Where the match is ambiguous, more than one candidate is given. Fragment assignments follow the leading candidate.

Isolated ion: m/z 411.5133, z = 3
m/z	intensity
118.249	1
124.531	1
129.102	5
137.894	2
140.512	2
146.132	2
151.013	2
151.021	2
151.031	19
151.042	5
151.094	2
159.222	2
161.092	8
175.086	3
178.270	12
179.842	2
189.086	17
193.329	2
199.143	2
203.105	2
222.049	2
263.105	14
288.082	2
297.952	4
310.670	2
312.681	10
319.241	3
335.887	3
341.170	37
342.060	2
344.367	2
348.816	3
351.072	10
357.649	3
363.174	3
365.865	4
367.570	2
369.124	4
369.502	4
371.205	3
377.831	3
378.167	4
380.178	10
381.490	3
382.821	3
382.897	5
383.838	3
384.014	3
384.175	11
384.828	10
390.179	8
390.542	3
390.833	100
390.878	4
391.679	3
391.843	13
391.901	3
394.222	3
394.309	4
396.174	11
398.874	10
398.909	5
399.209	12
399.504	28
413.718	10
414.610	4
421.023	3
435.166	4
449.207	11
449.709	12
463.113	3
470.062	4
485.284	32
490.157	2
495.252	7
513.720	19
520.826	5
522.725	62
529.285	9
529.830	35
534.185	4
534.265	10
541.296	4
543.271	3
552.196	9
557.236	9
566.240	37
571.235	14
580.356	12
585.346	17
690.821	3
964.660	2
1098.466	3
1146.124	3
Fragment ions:
ion	m/z
y3	371.205
y4	534.265
y5²⁺	341.170
y7²⁺	449.207
y8²⁺	522.725
y9²⁺	566.240
y9³⁺	377.831
b2	189.086
b5	552.196
y1-H2O	129.102
y8-H2O²⁺	513.720
y9-H2O²⁺	557.236
b5-H2O	534.185
a2	161.092
precursor-CH4SO³⁺	390.179
y9³⁺ M+1	378.167
y7²⁺ M+1	449.709
Leading candidate: TSM[Oxidation]TDFYHSK
Est. probability: 0.99
Not ruled out: n/a
Calculated mass: 1231.5179 Da
Bonds covered: 6 of 9
Protein's organism: Homo sapiens
Measured neutral mass: 1231.518 Da

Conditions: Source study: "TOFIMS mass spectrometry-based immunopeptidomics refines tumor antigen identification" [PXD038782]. Source species: Homo sapiens. Conditions of this sample: extract: HLA ligand immunoaffinity purification; method: Orbitrap Fusion Lumos DDA. Measurement was carried out with no protease digestion. Dissociation method: CID.